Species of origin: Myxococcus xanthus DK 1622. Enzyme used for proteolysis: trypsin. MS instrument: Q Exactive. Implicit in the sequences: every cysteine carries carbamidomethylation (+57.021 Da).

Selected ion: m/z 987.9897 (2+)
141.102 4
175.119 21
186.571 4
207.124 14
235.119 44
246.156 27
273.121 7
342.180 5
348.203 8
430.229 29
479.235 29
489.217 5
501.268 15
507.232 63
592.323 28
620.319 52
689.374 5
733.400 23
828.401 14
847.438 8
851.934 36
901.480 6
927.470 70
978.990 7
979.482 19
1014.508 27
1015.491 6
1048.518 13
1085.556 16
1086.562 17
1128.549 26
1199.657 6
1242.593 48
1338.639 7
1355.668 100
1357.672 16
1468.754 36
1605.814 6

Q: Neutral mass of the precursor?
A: Take the m/z, subtract 1.00728, multiply what remains by 2, and you get 1973.965 Da.

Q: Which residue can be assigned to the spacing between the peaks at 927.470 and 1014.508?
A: Spacing 87.038 -> serine (S), residue mass 87.032.

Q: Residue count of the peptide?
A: 18 residues long.

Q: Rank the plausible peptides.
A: ASNPHILNNSPPLNMEAR
How sure: 90%

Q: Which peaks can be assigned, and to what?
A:
175.12  y(1)
207.12  int(PH-CO)
235.12  int(PH)
246.16  y(2)
273.12  b(3)
342.18  int(LNN)
348.20  int(PHI)
479.24  a(5)
489.22  b(5)-H2O
507.23  b(5)
592.32  a(6)
620.32  b(6)
689.37  int(PHILNN)
733.40  b(7)
847.44  b(8)
851.93  y(15)²⁺
927.47  y(8)
978.99  p-H2O²⁺
979.48  p-NH3²⁺
1014.51  y(9)
1048.52  b(10)
1128.55  y(10)
1242.59  y(11)
1338.64  y(12)-NH3
1355.67  y(12)
1468.75  y(13)
1605.81  y(14)

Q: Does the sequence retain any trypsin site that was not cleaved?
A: The peptide contains none.

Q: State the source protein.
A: Oxidoreductase, short chain dehydrogenase/reductase family (MXAN_7310, Q1CW00), residues 139 to 156.

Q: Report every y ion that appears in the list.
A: y1, y2, y8, y9, y10, y11, y12, y13, y14 and y15.